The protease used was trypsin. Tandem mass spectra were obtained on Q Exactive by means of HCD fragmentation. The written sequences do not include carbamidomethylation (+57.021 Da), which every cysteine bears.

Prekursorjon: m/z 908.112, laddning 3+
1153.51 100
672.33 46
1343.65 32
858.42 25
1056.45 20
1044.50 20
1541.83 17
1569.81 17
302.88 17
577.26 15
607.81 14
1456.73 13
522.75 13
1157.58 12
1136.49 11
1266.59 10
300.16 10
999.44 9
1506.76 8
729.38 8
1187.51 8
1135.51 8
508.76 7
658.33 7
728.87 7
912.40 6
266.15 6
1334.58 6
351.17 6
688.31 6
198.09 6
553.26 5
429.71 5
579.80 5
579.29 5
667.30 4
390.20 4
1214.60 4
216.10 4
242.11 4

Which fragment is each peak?
198.09 internal TN-H2O; 216.10 internal TN; 242.11 internal PGS; 300.16 internal GLE; 390.20 y3; 429.71 b8++; 522.75 b9++; 553.26 y4; 577.26 y11++; 579.29 b10++; 579.80 b10++ M+1; 607.81 b11++; 667.30 y5; 672.33 b12++; 728.87 b13++; 729.38 b7; 858.42 b8; 912.40 y8; 999.44 y9; 1044.50 b9; 1056.45 y10; 1135.51 y11-H2O; 1136.49 y11-NH3; 1153.51 y11; 1157.58 b10; 1214.60 b11; 1266.59 y12; 1343.65 b12; 1456.73 b13; 1541.83 a14; 1569.81 b14

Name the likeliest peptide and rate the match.
[Gln->pyro-Glu]-QRPGHGLEWIGEILPGSGSTNYNEK
Match confidence: 0.99

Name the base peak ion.
m/z 1153.51 is identified as y11, representing the last 11 residues (PGSGSTNYNEK), charge 1+.

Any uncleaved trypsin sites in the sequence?
No missed sites.

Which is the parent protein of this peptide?
Immunoglobulin heavy variable V1-9 (Ighv1-9, A0A0A6YW37), residues 58 to 82; the same sequence is also encoded elsewhere (other genes: 12).

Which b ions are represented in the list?
b7, b8, b9, b10, b11, b12, b13 and b14.